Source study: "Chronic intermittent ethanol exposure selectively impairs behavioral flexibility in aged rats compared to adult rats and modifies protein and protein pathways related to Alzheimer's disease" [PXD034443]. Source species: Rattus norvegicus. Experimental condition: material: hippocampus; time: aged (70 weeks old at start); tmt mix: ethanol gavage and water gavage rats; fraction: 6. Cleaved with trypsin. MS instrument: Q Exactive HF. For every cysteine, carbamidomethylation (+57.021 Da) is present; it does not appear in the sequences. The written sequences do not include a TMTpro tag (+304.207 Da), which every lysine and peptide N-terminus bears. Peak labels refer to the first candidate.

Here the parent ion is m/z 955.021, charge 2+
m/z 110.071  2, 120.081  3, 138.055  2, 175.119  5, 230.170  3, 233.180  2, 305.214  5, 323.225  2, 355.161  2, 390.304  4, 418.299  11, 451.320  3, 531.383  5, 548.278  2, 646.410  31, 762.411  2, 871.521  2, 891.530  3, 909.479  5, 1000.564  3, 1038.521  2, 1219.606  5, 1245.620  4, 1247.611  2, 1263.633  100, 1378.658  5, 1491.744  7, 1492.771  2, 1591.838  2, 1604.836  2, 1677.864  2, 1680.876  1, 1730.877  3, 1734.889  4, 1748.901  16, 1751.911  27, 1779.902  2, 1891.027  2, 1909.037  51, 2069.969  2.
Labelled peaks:
mz,ion
175.119,y(1)
548.278,y(5)
762.411,y(7)
909.479,y(8)
1038.521,y(9)
1263.633,y(11)
1378.658,y(12)
1491.744,y(13)
418.299,b(1)
531.383,b(2)
646.410,b(3)
871.521,b(5)
1000.564,b(6)
1245.620,y(11)-H2O
390.304,a(1)
1909.037,parent
355.161,internal PQE
120.081,immonium F
305.214,whole tag
Ranked matches:
1. LLDPQEFTLSGTQR [99%]
PTMs: only the fixed ones; Elemental formula: C78[13C]7H138N20[15N]2O27; Calculated monoisotopic mass: 1908.0277 Da; Cleavages seen: 8 of 13; Protein match: Tenascin (Tnc, A0A8I6ARC1); Residues: 1570-1583; Species: Rattus norvegicus; Residues whose order the peaks leave open: P4-Q5, T8-L9, S10-Q13